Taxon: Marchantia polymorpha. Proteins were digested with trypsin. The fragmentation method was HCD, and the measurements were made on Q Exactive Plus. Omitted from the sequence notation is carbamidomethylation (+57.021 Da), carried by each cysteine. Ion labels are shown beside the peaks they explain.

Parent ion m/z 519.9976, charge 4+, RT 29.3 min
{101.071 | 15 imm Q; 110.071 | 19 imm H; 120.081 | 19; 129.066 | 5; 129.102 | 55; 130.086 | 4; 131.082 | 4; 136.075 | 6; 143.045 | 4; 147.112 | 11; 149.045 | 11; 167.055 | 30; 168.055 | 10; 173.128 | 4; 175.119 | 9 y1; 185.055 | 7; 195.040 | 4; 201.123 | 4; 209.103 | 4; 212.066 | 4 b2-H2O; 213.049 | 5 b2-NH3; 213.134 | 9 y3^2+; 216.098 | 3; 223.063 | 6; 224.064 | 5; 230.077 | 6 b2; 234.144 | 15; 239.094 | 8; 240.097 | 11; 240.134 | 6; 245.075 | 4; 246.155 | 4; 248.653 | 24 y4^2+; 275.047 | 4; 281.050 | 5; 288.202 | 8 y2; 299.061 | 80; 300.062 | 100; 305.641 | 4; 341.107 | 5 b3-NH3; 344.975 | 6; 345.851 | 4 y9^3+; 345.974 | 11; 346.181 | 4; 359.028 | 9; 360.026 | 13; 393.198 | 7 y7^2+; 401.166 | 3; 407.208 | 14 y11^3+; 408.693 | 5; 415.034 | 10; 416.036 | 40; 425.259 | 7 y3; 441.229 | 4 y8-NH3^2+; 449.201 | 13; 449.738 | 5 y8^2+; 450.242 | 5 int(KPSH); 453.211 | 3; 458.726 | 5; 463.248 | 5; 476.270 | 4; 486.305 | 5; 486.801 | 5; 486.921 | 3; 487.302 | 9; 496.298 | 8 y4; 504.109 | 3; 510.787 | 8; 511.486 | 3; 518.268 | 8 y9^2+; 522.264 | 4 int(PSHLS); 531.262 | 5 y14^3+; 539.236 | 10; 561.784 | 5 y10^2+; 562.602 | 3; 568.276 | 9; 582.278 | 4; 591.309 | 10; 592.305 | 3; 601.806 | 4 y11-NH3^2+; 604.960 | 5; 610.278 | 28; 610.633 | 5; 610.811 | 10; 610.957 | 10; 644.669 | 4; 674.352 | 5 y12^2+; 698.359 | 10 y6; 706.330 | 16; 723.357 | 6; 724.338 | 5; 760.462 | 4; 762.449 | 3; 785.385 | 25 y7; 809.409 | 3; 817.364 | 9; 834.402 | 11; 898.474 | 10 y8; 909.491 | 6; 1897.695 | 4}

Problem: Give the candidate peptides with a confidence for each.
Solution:
1. DNQQDEKPSHLSSDAHLR	99%

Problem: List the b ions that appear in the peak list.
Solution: b2.